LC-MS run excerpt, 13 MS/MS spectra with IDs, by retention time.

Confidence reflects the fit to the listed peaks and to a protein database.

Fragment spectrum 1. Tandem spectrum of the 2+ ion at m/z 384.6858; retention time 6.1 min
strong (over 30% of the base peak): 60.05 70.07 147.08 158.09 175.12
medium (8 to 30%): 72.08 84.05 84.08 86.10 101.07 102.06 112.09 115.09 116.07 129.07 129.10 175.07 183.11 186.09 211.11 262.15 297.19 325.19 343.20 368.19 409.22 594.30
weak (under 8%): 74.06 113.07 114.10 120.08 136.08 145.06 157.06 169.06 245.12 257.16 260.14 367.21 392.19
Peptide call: SSGQFSR 0.90
Peak labels:
158.09: y(1)-NH3
175.12: y(1)
147.08: a(2)
60.05: a(1)
409.22: y(3)
112.09: R-NH3 immonium
84.05: Q-NH3 immonium
594.30: y(5)
175.07: b(2)
101.07: Q immonium
262.15: y(2)
186.09: internal-GQ
157.06: b(2)-H2O
120.08: F immonium
245.12: y(2)-NH3
392.19: y(3)-NH3
260.14: y(4)-H2O 2+
145.06: internal-SG

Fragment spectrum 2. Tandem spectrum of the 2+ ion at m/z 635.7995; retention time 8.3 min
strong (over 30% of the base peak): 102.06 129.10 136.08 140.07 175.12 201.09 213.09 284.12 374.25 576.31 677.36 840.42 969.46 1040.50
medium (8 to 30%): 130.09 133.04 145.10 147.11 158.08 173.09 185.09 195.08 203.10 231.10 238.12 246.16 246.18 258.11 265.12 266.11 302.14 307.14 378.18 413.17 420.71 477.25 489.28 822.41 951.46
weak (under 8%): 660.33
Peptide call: ETAEYTSDKAR 0.99
Peak labels:
677.36: y(6)
840.42: y(7)
374.25: y(3)
213.09: b(2)-H2O
576.31: y(5)
201.09: internal-AE
102.06: a(1)
1040.50: y(9)
969.46: y(8)
136.08: Y immonium
175.12: y(1)
284.12: b(3)-H2O
173.09: internal-TA
203.10: a(2)
145.10: internal-TA-CO
231.10: b(2)
413.17: b(4)-H2O
951.46: y(8)-H2O
265.12: internal-YT
489.28: y(4)
246.16: y(2)
302.14: b(3)
822.41: y(7)-H2O
420.71: y(7) 2+
660.33: y(6)-NH3

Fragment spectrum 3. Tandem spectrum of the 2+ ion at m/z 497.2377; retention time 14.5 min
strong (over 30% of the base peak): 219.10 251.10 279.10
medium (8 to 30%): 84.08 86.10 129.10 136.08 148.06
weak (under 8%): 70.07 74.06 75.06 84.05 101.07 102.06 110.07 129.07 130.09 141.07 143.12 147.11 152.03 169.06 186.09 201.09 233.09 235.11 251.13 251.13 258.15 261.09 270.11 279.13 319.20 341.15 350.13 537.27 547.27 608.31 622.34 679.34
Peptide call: GQEAASMTAK 0.90
Peak labels:
129.10: y(1)-H2O
84.08: K-NH3 immonium
84.05: E-H2O immonium
186.09: b(2)
169.06: b(2)-NH3
147.11: y(1)
102.06: E immonium
130.09: y(1)-NH3
74.06: T immonium
101.07: Q immonium
537.27: y(5)
319.20: y(3)
608.31: y(6)
679.34: y(7)

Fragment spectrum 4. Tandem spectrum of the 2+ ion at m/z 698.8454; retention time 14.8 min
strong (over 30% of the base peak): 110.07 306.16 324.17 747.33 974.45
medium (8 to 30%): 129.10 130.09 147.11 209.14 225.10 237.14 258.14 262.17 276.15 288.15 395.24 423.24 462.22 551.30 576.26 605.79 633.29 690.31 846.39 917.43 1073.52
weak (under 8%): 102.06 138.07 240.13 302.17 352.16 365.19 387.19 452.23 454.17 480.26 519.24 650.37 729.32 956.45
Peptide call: VSHVGAVGGGGGGEEK 0.99
Peak labels:
324.17: b(3)
974.45: y(12)
110.07: H immonium
306.16: b(3)-H2O
747.33: y(9)
209.14: internal-HV-CO
1073.52: y(13)
846.39: y(10)
225.10: internal-SH
237.14: internal-HV
129.10: y(1)-H2O
551.30: b(6)
690.31: y(8)
147.11: y(1)
917.43: y(11)
258.14: y(2)-H2O
276.15: y(2)
633.29: y(7)
423.24: b(4)
130.09: y(1)-NH3
395.24: a(4)
576.26: y(6)
462.22: y(4)
605.79: y(14) 2+
480.26: b(5)
519.24: y(5)
956.45: y(12)-H2O
102.06: E immonium
387.19: y(3)-H2O
729.32: y(9)-H2O
365.19: internal-HVGA
650.37: b(7)

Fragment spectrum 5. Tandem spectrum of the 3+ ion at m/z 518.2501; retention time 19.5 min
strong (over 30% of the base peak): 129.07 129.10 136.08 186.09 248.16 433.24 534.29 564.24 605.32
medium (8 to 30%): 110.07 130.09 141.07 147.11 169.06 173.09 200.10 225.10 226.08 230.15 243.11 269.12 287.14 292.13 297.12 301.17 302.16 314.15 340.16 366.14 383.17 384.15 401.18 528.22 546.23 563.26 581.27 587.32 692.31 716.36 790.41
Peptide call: QNASYQAGQATGQTK 0.99
Peak labels:
136.08: Y immonium
534.29: y(5)
605.32: y(6)
129.10: y(1)-H2O
129.07: internal-AG
186.09: internal-NA
248.16: y(2)
433.24: y(4)
564.24: b(5)
790.41: y(8)
297.12: b(3)-NH3
147.11: y(1)
383.17: b(4)-H2O
243.11: b(2)
546.23: b(5)-H2O
130.09: y(1)-NH3
401.18: b(4)
384.15: b(4)-NH3
287.14: internal-TGQ
230.15: y(2)-H2O
692.31: b(6)
587.32: y(6)-H2O
716.36: y(7)-NH3
269.12: internal-TGQ-H2O
225.10: b(2)-H2O
314.15: b(3)
226.08: b(2)-NH3
292.13: internal-YQ
173.09: internal-AT
200.10: internal-QA

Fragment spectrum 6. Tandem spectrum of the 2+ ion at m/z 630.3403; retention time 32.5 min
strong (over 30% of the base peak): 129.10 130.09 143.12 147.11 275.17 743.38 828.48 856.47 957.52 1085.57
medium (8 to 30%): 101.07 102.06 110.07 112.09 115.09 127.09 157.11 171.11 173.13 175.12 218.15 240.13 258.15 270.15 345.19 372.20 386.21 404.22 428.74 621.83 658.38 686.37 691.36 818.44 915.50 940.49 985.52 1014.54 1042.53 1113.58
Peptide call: RTSPPFGLEGAK 0.99
Peak labels:
743.38: b(7)
129.10: y(1)-H2O
147.11: y(1)
130.09: y(1)-NH3
275.17: y(3)
828.48: a(8)
1085.57: y(11)-H2O
143.12: internal-GL-CO
957.52: a(9)
856.47: b(8)
102.06: E immonium
218.15: y(2)
1042.53: b(10)
985.52: b(9)
372.20: b(7) 2+
686.37: b(6)
1113.58: b(11)
171.11: internal-GL
386.21: y(4)-H2O
404.22: y(4)
1014.54: a(10)
345.19: b(3)
915.50: y(9)
112.09: R-NH3 immonium
258.15: y(3)-NH3
428.74: b(8) 2+
621.83: prec-NH3 2+
818.44: y(8)

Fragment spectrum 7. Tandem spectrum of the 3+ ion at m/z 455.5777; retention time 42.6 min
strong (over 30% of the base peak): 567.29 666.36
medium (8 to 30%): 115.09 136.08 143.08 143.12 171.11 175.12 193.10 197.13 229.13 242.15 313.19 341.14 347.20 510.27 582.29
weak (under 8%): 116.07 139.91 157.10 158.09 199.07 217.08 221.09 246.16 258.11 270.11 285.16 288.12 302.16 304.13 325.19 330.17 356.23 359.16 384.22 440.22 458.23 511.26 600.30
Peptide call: AAVAADTVVGYTAR 0.99
Peak labels:
567.29: y(5)
666.36: y(6)
136.08: Y immonium
115.09: a(2)
175.12: y(1)
510.27: y(4)
242.15: b(3)
143.08: b(2)
313.19: b(4)
347.20: y(3)
143.12: internal-AV-CO
229.13: y(2)-NH3
582.29: b(7)-H2O
193.10: internal-GY-CO
171.11: internal-AV
288.12: internal-ADT
270.11: internal-ADT-H2O
600.30: b(7)
384.22: b(5)
359.16: internal-AADT
330.17: y(3)-NH3
158.09: y(1)-NH3
157.10: internal-VG
221.09: internal-GY
258.11: internal-AAD
199.07: internal-DT-H2O
246.16: y(2)
217.08: internal-DT

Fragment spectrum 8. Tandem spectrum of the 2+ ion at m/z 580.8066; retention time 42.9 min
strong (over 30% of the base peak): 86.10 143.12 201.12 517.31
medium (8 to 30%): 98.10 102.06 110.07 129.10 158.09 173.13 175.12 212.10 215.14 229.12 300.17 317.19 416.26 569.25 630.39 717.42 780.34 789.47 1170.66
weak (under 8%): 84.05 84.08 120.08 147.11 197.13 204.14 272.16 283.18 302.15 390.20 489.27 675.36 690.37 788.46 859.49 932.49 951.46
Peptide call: VEIEEDSVLK 0.90
Protein match: 17.6 kDa class I heat shock protein 2 (HSP17.6B, Q9ZW31); Species: Arabidopsis thaliana
Peak labels:
86.10: L/I immonium
201.12: a(2)
229.12: b(2)
129.10: y(1)-H2O
102.06: E immonium
690.37: y(6)
147.11: y(1)
84.08: K-NH3 immonium
932.49: y(8)
84.05: E-H2O immonium
272.16: y(5)-H2O 2+

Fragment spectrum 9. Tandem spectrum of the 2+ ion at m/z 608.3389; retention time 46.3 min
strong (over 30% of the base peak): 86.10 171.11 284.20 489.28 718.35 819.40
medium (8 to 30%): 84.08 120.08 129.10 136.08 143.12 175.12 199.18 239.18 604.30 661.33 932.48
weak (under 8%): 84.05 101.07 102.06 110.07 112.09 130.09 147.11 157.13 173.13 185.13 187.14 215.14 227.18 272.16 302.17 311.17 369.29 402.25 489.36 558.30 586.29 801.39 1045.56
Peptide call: VALITGGDSGIGR 0.99
Peak labels:
86.10: L/I immonium
489.28: y(5)
819.40: y(9)
171.11: b(2)
284.20: b(3)
718.35: y(8)
199.18: internal-LI-CO
932.48: y(10)
143.12: a(2)
175.12: y(1)
661.33: y(7)
604.30: y(6)
215.14: internal-IT
586.29: y(6)-H2O
185.13: internal-AL
1045.56: y(11)
227.18: internal-LI
187.14: internal-IT-CO
402.25: y(4)
272.16: internal-ITG
157.13: internal-AL-CO
112.09: R-NH3 immonium
801.39: y(9)-H2O

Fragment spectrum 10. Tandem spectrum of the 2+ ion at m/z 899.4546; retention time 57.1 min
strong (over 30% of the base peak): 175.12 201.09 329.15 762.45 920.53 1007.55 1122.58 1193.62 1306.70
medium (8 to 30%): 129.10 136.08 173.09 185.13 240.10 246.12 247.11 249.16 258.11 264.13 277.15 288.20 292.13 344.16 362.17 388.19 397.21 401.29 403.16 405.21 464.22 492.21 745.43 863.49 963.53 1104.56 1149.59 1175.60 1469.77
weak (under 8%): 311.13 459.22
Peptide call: AEQYLADSGTPYTIIR 0.99
Peak labels:
1007.55: y(9)
1193.62: y(11)
329.15: b(3)
1122.58: y(10)
762.45: y(6)
1306.70: y(12)
175.12: y(1)
201.09: b(2)
920.53: y(8)
1469.77: y(13)
173.09: a(2)
136.08: Y immonium
258.11: internal-EQ
292.13: internal-QY
492.21: b(4)
264.13: internal-QY-CO
240.10: internal-EQ-H2O
249.16: internal-YL-CO
1175.60: y(11)-H2O
288.20: y(2)
863.49: y(7)
277.15: internal-YL
745.43: y(6)-NH3
464.22: a(4)
344.16: internal-TPY-H2O
362.17: internal-TPY
185.13: internal-LA
405.21: internal-QYL
401.29: y(3)
311.13: b(3)-H2O

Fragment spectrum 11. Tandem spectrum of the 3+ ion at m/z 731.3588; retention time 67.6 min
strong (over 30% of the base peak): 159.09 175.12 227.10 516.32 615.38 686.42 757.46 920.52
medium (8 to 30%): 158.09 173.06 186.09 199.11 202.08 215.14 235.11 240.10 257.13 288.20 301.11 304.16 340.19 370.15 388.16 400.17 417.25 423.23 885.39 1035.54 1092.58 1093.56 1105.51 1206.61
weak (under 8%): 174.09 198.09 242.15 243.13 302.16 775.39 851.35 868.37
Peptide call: NSWPELTGTNGDYAAVVIER 0.99
Protein match: Protease inhibitor (At2g38870, Q9ZV18); Species: Arabidopsis thaliana
Peak labels:
159.09: W immonium
686.42: y(6)
516.32: y(4)
757.46: y(7)
175.12: y(1)
615.38: y(5)
227.10: internal-PE
920.52: y(8)
388.16: b(3)
417.25: y(3)
340.19: internal-PEL
1092.58: y(10)
1206.61: y(11)
199.11: internal-PE-CO
370.15: b(3)-H2O
202.08: b(2)
304.16: y(2)
1035.54: y(9)
235.11: internal-YA
173.06: internal-GD
158.09: y(1)-NH3
215.14: internal-LT
242.15: internal-AAV
243.13: internal-EL
174.09: a(2)

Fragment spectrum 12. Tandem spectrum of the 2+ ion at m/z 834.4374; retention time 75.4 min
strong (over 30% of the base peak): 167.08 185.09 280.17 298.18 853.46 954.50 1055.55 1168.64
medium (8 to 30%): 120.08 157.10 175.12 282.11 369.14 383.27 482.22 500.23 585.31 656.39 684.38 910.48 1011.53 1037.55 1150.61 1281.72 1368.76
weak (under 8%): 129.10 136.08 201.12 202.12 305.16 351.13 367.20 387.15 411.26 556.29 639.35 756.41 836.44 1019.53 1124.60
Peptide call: SDPSLLTTPSLSFFR 0.99
Protein match: FAM10 family protein At4g22670 (At4g22670, Q93YR3); Species: Arabidopsis thaliana
Peak labels:
1055.55: y(9)
853.46: y(7)
1168.64: y(10)
280.17: internal-PSL-H2O
167.08: internal-PS-H2O
298.18: internal-PSL
954.50: y(8)
185.09: internal-PS
175.12: y(1)
369.14: b(4)-H2O
120.08: F immonium
482.22: b(5)-H2O
1281.72: y(11)
500.23: b(5)
157.10: internal-PS-CO
1368.76: y(12)
1037.55: y(9)-H2O
282.11: b(3)-H2O
201.12: internal-SL
836.44: y(7)-NH3
387.15: b(4)
305.16: y(2)-NH3
556.29: y(4)
756.41: y(6)

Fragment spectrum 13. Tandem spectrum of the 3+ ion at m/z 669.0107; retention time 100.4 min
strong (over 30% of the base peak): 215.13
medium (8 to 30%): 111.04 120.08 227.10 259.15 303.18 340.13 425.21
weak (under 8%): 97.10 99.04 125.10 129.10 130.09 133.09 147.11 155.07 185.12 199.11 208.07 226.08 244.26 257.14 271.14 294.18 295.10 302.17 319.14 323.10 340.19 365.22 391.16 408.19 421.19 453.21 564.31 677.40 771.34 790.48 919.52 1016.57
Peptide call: (-17.03)-QNNIFNGFAPEILAQAFK 0.99
Protein match: 12S seed storage protein CRB (CRB, P15456); Species: Arabidopsis thaliana
Peak labels:
120.08: F immonium
340.13: b(3)
425.21: a(4)
208.07: b(2)-H2O
564.31: y(5)
340.19: internal-PEI
677.40: y(6)
323.10: b(3)-NH3
226.08: b(2)
453.21: b(4)
1016.57: y(9)
147.11: y(1)
294.18: y(2)
790.48: y(7)
919.52: y(8)
271.14: internal-AQA
319.14: internal-FNG
129.10: y(1)-H2O
130.09: y(1)-NH3
771.34: b(7)
365.22: y(3)

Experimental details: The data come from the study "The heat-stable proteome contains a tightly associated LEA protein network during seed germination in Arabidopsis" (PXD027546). The sample under study is from Arabidopsis thaliana. Conditions of this sample: strain: Col-0; genotype: wild type; extract: heat-stable protein fraction. The sample was digested using trypsin. The instrument was Q Exactive HF, and the fragmentation method was HCD.